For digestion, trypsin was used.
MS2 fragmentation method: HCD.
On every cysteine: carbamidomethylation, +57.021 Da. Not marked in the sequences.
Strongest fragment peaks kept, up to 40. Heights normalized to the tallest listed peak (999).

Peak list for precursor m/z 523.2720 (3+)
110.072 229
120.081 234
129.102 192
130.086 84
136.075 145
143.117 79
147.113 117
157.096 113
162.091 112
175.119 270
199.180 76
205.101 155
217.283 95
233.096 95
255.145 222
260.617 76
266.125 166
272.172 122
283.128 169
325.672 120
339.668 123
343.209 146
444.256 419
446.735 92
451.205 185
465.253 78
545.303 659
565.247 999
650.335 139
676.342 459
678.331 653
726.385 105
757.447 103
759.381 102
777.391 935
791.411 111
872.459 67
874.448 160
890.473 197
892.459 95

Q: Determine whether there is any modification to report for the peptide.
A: Nope.

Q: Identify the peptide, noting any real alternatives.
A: HQGQNLLTMTTAPR - 0.99

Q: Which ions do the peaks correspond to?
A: 110.072 imm(H) | 175.119 y1 | 205.101 TM-CO internal | 233.096 TM internal | 255.145 y2-NH3 | 266.125 b2 | 272.172 y2 | 283.128 b5++ | 339.668 b6++ | 343.209 y3 | 444.256 y4 | 446.735 b8++ | 451.205 b4 | 545.303 y5 | 565.247 b5 | 650.335 a6 | 676.342 y6 | 678.331 b6 | 759.381 y7-H2O | 777.391 y7 | 791.411 b7 | 872.459 y8-H2O | 874.448 b8-H2O | 890.473 y8 | 892.459 b8

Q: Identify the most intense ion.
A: m/z 565.247, ion b5, the first 5 residues (HQGQN), charge 1+.

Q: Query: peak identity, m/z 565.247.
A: m/z 565.247: b5, the first 5 residues (HQGQN), charge 1+.

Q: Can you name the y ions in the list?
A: y1, y2, y3, y4, y5, y6, y7 and y8.